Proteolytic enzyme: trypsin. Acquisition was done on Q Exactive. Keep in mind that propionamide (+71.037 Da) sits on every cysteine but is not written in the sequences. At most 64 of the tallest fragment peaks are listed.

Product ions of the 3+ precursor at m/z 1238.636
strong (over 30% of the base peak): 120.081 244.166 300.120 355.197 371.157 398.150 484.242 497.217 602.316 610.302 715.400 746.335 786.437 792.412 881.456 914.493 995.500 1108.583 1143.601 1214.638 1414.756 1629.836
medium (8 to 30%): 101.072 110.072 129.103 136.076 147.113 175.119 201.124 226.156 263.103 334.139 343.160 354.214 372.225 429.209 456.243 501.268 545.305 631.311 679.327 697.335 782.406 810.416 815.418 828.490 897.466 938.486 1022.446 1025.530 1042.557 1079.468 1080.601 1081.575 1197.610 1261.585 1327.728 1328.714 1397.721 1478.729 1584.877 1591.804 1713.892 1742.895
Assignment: MEHVISLAGGIPSDALFDFEGLSIATQQAITEQPK (99%)
Calculated mass: 3712.8658 Da | Share of listed intensity explained: 83% | Backbone bonds with an ion: 25 of 34 | Order taken from the database: M1-H3, P12-A15, F17-F19, E20-L22
Annotated peaks:
m/z 1108.58: b11
m/z 1214.64: y11
m/z 602.32: y5
m/z 244.17: y2
m/z 995.50: b10
m/z 1143.60: y10
m/z 1414.76: y13
m/z 881.46: b8
m/z 497.22: b4
m/z 371.16: int PSDA
m/z 610.30: b5
m/z 355.20: y3-NH3
m/z 786.44: y7
m/z 398.15: b3
m/z 120.08: imm(F)
m/z 484.24: y4-NH3
m/z 792.41: b7-H2O
m/z 914.49: y8
m/z 715.40: y6
m/z 300.12: int PSD
m/z 1327.73: y12
m/z 354.21: y3-H2O
m/z 372.23: y3
m/z 1042.56: y9
m/z 501.27: y4
m/z 697.34: b6
m/z 938.49: b9
m/z 810.42: b7
m/z 631.31: int PSDALF
m/z 1397.72: y13-NH3
m/z 226.16: y2-H2O
m/z 334.14: int FEG
m/z 679.33: b6-H2O
m/z 201.12: int IS
m/z 1025.53: y9-NH3
m/z 110.07: imm(H)
m/z 129.10: y1-H2O
m/z 1197.61: y11-NH3
m/z 429.21: int ATQQ
m/z 147.11: y1
m/z 1591.80: b16
m/z 897.47: y8-NH3
m/z 101.07: imm(Q)
m/z 1713.89: y16
m/z 1478.73: b15
m/z 263.10: int FD